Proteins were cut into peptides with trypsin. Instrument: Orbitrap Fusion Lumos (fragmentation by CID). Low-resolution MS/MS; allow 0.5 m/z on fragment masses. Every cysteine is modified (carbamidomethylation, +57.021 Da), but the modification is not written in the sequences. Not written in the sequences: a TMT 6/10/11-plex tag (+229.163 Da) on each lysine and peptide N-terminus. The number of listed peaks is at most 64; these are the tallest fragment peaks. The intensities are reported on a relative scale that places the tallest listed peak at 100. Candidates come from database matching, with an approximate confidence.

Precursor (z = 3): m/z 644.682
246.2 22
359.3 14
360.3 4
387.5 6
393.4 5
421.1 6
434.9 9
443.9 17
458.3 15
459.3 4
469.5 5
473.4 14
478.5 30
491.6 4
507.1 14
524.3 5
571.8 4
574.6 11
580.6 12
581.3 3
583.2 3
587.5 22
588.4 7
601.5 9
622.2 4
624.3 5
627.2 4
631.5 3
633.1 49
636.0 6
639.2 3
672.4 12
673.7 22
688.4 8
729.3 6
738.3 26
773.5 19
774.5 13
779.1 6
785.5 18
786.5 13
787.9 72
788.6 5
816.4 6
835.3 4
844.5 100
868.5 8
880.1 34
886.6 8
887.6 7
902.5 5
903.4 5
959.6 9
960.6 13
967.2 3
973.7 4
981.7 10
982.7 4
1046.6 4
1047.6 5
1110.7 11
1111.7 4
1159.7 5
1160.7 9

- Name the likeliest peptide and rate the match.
  EEIALTSGEWEVLAR (confidence 99%)

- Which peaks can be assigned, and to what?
  246.2: y2, 359.3: y3 or b1, 458.3: y4, 459.3: y4 isotope, 478.5: b7-H2O++, 574.6: y10++, 580.6: b9++, 587.5: y5, 588.4: y5 isotope, 601.5: b3, 672.4: b4, 673.7: b10++, 738.3: b11++, 773.5: y6, 785.5: b5, 787.9: y14++ or b12++, 868.5: b6-H2O, 886.6: b6, 902.5: y7, 959.6: y8, 973.7: b7, 1046.6: y9, 1159.7: b9